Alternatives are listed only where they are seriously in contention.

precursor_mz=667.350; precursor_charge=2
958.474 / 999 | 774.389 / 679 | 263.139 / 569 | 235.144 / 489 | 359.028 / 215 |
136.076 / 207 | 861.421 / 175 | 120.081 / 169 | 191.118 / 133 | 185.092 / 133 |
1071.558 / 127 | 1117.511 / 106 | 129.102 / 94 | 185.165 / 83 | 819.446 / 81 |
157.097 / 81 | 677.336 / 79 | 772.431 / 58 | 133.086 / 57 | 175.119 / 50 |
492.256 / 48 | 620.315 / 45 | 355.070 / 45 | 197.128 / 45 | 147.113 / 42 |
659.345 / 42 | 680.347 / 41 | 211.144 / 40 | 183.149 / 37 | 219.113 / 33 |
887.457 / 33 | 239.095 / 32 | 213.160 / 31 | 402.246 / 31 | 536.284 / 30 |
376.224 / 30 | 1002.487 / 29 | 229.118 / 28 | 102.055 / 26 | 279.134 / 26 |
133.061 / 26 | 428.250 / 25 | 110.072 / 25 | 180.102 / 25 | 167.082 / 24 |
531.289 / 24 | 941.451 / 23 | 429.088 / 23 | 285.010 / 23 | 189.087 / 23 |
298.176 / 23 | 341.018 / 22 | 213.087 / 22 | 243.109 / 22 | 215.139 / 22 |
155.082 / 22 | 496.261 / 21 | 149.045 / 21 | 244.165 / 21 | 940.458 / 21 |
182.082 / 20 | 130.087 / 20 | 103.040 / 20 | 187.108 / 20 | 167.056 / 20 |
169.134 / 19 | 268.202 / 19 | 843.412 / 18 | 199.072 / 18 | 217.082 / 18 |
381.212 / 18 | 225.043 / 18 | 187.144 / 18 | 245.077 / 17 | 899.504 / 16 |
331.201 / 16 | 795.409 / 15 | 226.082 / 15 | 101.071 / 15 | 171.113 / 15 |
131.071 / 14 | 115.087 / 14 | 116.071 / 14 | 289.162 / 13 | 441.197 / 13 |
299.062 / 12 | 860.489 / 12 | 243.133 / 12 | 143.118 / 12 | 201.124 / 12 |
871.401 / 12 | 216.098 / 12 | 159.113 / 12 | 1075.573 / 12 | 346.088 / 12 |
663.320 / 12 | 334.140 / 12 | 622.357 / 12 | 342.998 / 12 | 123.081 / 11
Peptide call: YVLPSPGQGRPY, very high, 99%
Elemental formula: C62H92N16O17
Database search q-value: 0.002
Taxon: Mus musculus
Measured neutral mass: 1332.685 Da
Peptide ends: one end was not made by the enzyme
Marked peaks:
mz,ion
101.071,immonium Q
136.076,immonium Y
155.082,PG internal
157.097,PS-CO internal
167.082,PS-H2O internal
182.082,y1
183.149,LP-CO internal
185.092,PS internal
185.165,VL-CO internal
211.144,LP internal
213.160,VL internal
235.144,a2
243.109,GQG internal
263.139,b2
279.134,y2
298.176,LPS internal
376.224,b3
492.256,y4
496.261,PGQGR internal
536.284,y10++
620.315,y5
677.336,y6
774.389,y7
843.412,y8-H2O
861.421,y8
940.458,y9-H2O
941.451,y9-NH3
958.474,y9
1071.558,y10

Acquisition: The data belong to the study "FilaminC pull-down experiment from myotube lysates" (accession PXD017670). Organisms in this study: Homo sapiens and Mus musculus. The sample: strain: C2 myotubes; material: myotube lysate pull-down eluate (gel band). Cleaved with trypsin. The mass spectrometer used for acquisition was Q Exactive. The peak lists were processed by MaxQuant, which moves fragments of known charge to their 1+ m/z.